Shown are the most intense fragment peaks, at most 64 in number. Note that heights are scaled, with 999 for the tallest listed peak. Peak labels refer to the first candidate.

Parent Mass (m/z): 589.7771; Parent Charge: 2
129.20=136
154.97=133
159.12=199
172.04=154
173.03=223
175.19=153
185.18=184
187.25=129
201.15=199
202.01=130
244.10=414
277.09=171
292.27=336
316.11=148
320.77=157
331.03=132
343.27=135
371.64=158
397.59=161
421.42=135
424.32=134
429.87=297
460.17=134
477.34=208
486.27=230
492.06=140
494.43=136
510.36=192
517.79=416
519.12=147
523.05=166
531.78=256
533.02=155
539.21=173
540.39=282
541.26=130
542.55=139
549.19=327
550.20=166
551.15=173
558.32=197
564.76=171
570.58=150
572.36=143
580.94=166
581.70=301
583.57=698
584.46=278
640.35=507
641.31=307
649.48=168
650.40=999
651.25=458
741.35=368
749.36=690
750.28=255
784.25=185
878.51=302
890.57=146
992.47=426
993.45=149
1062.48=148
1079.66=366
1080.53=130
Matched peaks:
175.19	y1
549.19	y4
650.40	y5
749.36	y6
878.51	y7
992.47	y8
1079.66	y9
540.39	y9++
187.25	b2
1062.48	y9-NH3
159.12	a2
580.94	p-H2O++
581.70	p-NH3++
651.25	y5 13C
750.28	y6 13C
993.45	y8 13C
1080.53	y9 13C
Putative peptide: VSNEVTNEMR
Probability correct: 99%
PTMs: none; Intensity explained: 36%; Protein match: ABC transporter related (Ccel_0343, B8I5R2); Protein positions: 87-96; Organism: Ruminiclostridium cellulolyticum; Precursor neutral mass: 1177.540 Da; Order not shown by the fragments: N7-M9

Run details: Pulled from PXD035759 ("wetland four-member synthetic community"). Sample conditions: organism: Ruminiclostridium cellulolyticum + Desulfovibrio vulgaris + Methanospirillum hungatei + Methanosaeta concilii; strain: H10 + Hildenborough + JF-1 + GP6; material: cells (quad-culture cell pellet); medium: modified VM medium with 10 g/L cellulose. The sample was digested using trypsin. Instrument: LTQ Orbitrap Elite (fragmentation by HCD). Fragment tolerance: 0.5 m/z.